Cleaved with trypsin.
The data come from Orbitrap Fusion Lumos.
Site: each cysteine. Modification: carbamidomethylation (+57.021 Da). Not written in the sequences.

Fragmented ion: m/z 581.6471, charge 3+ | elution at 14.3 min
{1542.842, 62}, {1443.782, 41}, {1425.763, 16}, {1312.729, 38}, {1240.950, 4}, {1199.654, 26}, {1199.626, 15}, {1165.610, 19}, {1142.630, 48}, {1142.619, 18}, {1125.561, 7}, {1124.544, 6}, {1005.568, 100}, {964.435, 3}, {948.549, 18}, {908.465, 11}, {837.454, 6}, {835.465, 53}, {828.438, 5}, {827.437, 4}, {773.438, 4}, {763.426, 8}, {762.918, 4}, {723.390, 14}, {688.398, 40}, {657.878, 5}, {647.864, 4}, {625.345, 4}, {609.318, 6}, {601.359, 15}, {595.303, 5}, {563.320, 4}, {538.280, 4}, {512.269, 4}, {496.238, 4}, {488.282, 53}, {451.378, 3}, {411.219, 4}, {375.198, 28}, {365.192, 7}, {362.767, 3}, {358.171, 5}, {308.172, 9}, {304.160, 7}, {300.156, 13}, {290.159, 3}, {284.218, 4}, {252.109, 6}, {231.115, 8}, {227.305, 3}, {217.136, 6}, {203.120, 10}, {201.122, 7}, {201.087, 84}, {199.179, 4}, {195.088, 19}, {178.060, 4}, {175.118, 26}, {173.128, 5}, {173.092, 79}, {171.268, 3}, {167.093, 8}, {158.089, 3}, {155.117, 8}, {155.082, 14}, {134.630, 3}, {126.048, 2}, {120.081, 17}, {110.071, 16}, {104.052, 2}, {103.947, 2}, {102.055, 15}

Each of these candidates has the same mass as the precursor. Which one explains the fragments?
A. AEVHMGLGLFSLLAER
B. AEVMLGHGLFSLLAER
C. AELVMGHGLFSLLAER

B. b and y ions matched to peaks: 14 for A, 17 for B and 14 for C.

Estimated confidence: secure
Marked peaks: 1005.568 y(9), 201.087 b(2), 173.092 a(2), 1542.842 y(14), 488.282 y(4), 835.465 y(7), 1142.630 y(10), 1443.782 y(13), 688.398 y(6), 1312.729 y(12), 375.198 y(3), 175.118 y(1), 1199.654 y(11), 195.088 int GH, 948.549 y(8), 120.081 immonium F, 110.071 immonium H, 1425.763 y(13)-H2O, 102.055 immonium E, 601.359 y(5), 300.156 b(3), 908.465 b(9), 203.120 int VM-CO, 308.172 int LGH, 231.115 int VM, 167.093 int GH-CO, 201.122 int SL, 304.160 y(2), 365.192 int LGHG, 1124.544 b(11)-H2O, 252.109 int GHG, 173.128 int SL-CO, 358.171 y(3)-NH3, 762.918 y(14)-H2O++, 647.864 y(12)-H2O++, 827.437 y(15)-H2O++, 158.089 y(1)-NH3, 104.052 immonium M